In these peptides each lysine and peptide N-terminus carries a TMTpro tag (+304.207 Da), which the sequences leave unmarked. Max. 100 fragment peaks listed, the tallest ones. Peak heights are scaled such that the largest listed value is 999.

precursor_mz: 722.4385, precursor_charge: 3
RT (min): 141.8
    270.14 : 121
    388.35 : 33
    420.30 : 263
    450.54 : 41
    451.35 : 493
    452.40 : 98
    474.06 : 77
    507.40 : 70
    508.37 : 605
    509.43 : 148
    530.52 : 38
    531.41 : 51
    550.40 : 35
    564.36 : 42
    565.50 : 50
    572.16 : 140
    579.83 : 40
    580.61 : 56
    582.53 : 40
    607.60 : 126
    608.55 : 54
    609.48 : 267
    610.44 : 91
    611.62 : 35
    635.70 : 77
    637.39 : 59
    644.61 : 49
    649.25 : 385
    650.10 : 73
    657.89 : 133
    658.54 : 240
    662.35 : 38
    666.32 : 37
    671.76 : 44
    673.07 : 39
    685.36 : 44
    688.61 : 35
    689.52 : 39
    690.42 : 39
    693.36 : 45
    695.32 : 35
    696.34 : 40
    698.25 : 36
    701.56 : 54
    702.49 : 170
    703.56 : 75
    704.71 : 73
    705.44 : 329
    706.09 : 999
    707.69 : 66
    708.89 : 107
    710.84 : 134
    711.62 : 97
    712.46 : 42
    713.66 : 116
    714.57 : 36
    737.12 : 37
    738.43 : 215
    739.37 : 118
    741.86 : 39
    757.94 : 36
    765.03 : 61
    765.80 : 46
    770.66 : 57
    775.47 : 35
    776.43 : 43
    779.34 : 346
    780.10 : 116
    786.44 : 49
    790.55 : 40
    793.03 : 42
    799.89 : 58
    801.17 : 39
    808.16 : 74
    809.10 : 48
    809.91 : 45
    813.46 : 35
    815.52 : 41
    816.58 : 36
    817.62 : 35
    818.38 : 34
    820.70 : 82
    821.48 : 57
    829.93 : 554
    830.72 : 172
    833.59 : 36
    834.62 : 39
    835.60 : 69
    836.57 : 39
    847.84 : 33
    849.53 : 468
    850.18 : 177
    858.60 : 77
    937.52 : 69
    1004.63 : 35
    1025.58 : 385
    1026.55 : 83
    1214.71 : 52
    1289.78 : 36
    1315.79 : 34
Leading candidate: LLLQQLEATLETGK
Confidence: 0.90
Not ruled out: n/a
Formula: C85[13C]14H171N19[15N]4O29
Theoretical neutral mass: 2164.2964 Da
Error: -1.3 ppm
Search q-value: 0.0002
Organism: Homo sapiens
Neutral mass: 2164.294 Da
Stretches of unproven order: L1-L2, Q4-E7
Peak labels:
451.35 y1
508.37 y2
609.48 y3
738.43 y4
531.41 b2
644.61 b3
572.16 b7++
607.60 b8++
657.89 b9++
779.34 b11++
829.93 b12++
649.25 b9-H2O++
705.44 b10-H2O++
820.70 b12-H2O++
452.40 y1 M+1
509.43 y2 M+1
610.44 y3 M+1
739.37 y4 M+1

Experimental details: Organism of origin: Homo sapiens. Sample conditions: strain: HEK293T; material: cultured cells; extract: AHA-labelled newly synthesized proteins, streptavidin enrichment. The digest was prepared with trypsin. Fragmentation was carried out by CID, with Orbitrap Fusion Lumos as the instrument. Fragments were measured at unit resolution, so match them within 0.5 m/z.